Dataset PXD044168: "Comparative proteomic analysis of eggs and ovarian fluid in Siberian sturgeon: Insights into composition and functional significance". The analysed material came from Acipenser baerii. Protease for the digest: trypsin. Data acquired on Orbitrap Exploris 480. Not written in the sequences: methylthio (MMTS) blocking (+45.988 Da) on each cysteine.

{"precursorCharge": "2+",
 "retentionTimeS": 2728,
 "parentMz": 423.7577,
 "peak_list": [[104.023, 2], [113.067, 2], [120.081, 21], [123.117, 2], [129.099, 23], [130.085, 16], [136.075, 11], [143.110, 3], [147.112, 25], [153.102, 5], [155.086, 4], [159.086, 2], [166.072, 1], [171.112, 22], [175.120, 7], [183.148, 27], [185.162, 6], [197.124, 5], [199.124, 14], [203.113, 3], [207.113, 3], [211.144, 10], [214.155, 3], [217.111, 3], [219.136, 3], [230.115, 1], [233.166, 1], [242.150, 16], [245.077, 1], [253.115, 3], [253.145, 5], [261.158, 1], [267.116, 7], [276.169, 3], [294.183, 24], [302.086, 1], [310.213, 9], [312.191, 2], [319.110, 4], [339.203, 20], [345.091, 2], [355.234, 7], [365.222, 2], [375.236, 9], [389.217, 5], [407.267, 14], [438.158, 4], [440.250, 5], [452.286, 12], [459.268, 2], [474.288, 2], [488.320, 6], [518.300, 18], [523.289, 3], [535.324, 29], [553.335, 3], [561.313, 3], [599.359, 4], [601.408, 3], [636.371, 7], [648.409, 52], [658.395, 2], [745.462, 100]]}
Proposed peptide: TPIQLFK
ID confidence: 0.99
Lower-ranked matches: -
Modified residues: none; Intensity explained: 72%; Cleavages seen: 6 of 6; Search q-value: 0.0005; Observed mass: 845.501 Da
Interpreted peaks: 147.112 -> y1, 294.183 -> y2, 407.267 -> y3, 535.324 -> y4, 648.409 -> y5, 745.462 -> y6, 312.191 -> b3, 440.250 -> b4, 553.335 -> b5, 130.085 -> y1-NH3, 276.169 -> y2-H2O, 518.300 -> y4-NH3, 171.112 -> a2, 183.148 -> int. PI-CO, 211.144 -> int. PI, 214.155 -> int. IQ-CO, 233.166 -> int. LF-CO, 242.150 -> int. IQ, 261.158 -> int. LF, 339.203 -> int. PIQ, 355.234 -> int. IQL, 389.217 -> int. QLF, 452.286 -> int. PIQL, 599.359 -> int. PIQLF, 120.081 -> imm. F